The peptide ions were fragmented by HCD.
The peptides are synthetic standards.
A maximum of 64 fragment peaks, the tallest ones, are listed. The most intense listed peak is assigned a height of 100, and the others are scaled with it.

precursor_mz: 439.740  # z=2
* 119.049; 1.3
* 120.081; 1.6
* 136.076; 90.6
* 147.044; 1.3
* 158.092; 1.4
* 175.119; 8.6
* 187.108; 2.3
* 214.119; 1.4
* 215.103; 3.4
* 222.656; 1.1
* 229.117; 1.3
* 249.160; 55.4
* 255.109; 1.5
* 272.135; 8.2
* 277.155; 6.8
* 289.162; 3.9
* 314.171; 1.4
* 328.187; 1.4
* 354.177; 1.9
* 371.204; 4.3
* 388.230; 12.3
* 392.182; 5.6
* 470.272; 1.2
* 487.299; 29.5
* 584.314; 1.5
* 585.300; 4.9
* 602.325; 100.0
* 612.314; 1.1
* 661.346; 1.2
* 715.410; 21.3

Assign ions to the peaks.
y1 +R 175.119, y2 +N 289.162, y3 +V 388.230, y4 +V 487.299, y5 +D 602.325, y6 +L 715.410, b2 +YL 277.155, b3 +D 392.182, y1-17 158.092, y2-17 272.135, y3-17 371.204, y4-17 470.272, y5-18 584.314, y5-17 585.300, a2 249.160, int DV-28 187.108, int VN 214.119, int DV 215.103, int LD 229.117, int DVV 314.171, int LDV 328.187, imm Y 136.076

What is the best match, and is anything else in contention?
{"YLDVVNR": "99%"}

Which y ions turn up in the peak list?
y1, y2, y3, y4, y5 and y6.